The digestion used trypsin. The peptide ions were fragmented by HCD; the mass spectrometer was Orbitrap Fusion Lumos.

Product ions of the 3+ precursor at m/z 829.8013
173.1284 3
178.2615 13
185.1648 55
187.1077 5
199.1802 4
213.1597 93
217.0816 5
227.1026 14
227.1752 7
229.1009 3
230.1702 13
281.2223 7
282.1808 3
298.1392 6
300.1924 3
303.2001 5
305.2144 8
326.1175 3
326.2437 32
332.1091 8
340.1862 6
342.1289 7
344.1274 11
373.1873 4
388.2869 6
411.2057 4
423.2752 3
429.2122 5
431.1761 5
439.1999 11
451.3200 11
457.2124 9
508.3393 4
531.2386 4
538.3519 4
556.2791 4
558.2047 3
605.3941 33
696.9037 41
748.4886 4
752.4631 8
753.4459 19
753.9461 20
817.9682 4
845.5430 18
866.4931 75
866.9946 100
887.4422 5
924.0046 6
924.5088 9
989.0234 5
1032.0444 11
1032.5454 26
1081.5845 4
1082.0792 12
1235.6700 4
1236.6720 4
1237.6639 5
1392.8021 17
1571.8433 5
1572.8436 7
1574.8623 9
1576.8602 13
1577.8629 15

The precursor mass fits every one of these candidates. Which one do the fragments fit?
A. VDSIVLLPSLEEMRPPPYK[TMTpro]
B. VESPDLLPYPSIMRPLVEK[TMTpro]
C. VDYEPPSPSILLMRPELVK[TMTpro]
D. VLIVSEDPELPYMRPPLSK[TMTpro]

D, peptide VLIVSEDPELPYMRPPLSK[TMTpro]. The b and y ions that match come to 1 for A, 1 for B, 1 for C and 15 for D.

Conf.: very strong, 99%
Peaks accounted for:
866.9946 y12 2+ 13C
213.1597 b2
866.4931 y12 2+
185.1648 a2
696.9037 y9 2+
326.2437 b3
1032.5454 y15 2+ 13C
753.9461 y10 2+ 13C
753.4459 y10 2+
845.5430 y5
1392.8021 y9
227.1026 int PE
451.3200 y1
1032.0444 y15 2+
924.5088 y13 2+ 13C
332.1091 int SED
305.2144 whole tag
227.1752 int LI
342.1289 int EDP
924.0046 y13 2+
340.1862 int PEL
187.1077 int VS
431.1761 int VSED
217.0816 int SE
538.3519 y2
1081.5845 y16 2+
199.1802 int LI-CO
817.9682 y11 2+
748.4886 y4
282.1808 int IVS-H2O
423.2752 y5 2+
300.1924 int IVS